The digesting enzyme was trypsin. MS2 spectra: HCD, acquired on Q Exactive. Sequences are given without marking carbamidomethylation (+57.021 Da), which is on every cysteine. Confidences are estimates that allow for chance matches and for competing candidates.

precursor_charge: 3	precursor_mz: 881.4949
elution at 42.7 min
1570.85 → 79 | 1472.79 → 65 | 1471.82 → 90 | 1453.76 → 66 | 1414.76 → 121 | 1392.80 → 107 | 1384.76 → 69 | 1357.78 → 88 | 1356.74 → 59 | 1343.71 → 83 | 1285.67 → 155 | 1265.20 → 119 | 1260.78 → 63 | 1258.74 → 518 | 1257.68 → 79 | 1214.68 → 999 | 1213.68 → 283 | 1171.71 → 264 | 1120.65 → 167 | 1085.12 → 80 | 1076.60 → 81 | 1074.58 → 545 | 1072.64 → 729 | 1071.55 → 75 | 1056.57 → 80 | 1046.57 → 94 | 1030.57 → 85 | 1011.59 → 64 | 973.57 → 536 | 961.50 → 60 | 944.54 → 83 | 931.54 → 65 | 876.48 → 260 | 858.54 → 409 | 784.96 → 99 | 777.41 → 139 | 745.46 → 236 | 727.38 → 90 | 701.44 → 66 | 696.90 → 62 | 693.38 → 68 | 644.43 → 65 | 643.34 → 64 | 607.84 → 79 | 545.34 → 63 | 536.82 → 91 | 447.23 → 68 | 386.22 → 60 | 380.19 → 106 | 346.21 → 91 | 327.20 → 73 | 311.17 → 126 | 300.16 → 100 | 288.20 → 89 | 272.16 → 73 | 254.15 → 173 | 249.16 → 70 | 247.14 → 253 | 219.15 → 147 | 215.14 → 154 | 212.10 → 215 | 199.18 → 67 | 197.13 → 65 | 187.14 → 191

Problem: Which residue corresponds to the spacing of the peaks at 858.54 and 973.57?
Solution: That is a gap of 115.03, so it matches aspartate (D) (residue mass 115.03).

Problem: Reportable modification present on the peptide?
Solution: None to report.

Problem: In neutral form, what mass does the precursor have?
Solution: Evaluating 3 × (m/z − 1.00728) gives 2641.463 Da.

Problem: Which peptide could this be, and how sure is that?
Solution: LTGMAFRVPTPNVSVVDLTVRLEK
Match confidence: 99%

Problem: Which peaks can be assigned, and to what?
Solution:
187.14 a2
197.13 b2-H2O
212.10 internal PN
215.14 b2
254.15 b3-H2O
272.16 b3
311.17 internal PNV
536.82 y9++
545.34 y4
643.34 b12++
727.38 b14-H2O++
745.46 y6
777.41 b7
784.96 y14++
858.54 y7
876.48 b8
973.57 y8
1011.59 y18++
1056.57 b10-H2O
1072.64 y9
1074.58 b10
1076.60 y19-NH3++
1085.12 y19++
1120.65 y20++
1171.71 y10
1214.68 y22++
1257.68 a12
1258.74 y11
1265.20 y23++
1285.67 b12
1384.76 b13
1453.76 b14-H2O
1570.85 b15

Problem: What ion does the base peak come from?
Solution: m/z 1214.68 is y22++: the last 22 residues (GMAFRVPTPNVSVVDLTVRLEK), charge 2+.